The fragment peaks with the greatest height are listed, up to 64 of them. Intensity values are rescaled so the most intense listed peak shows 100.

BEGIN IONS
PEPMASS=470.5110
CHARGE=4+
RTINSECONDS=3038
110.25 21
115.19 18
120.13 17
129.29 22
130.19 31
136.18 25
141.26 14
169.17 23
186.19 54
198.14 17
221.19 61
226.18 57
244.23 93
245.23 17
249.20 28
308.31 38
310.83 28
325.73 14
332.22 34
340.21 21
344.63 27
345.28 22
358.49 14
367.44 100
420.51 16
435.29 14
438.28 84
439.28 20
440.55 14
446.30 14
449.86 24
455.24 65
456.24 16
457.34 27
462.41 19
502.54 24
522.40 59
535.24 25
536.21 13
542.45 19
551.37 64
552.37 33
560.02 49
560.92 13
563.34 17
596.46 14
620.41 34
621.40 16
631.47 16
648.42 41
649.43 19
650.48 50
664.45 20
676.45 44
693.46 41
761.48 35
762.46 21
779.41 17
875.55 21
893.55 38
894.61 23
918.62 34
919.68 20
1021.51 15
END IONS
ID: LYK(+57.02)WIPQNDLLGHPK
Confidence in the match: moderate, 70%
Lower-ranked matches: LYK(+57.02)WLPQNDLLGHPK - very weak, 10%
Leucine and isoleucine cannot be told apart here.
Matched peaks for the leading candidate:
y2	244.23
y4	438.28
y5	551.37
y2-H2O	226.18
y10^2+	560.02
b4	648.42
y8	893.55
b5	761.48
a2	249.20
y13^3+	535.24
immonium Y	136.18
y8 iso1	894.61
immonium H	110.25
b5 iso1	762.46
y4 iso1	439.28
y6	664.45
b4 iso1	649.43
b3	462.41
y7	779.41
y9	1021.51

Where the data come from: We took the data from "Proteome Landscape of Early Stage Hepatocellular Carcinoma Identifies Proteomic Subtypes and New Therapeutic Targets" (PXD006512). Species sampled: Homo sapiens. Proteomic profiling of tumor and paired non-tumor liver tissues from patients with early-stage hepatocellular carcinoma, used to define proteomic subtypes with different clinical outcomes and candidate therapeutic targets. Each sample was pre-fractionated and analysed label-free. Proteins were subjected to digestion with trypsin. Tandem mass spectra were obtained on Orbitrap Fusion by means of HCD fragmentation. Fragments were measured at unit resolution, so match them within 0.5 m/z.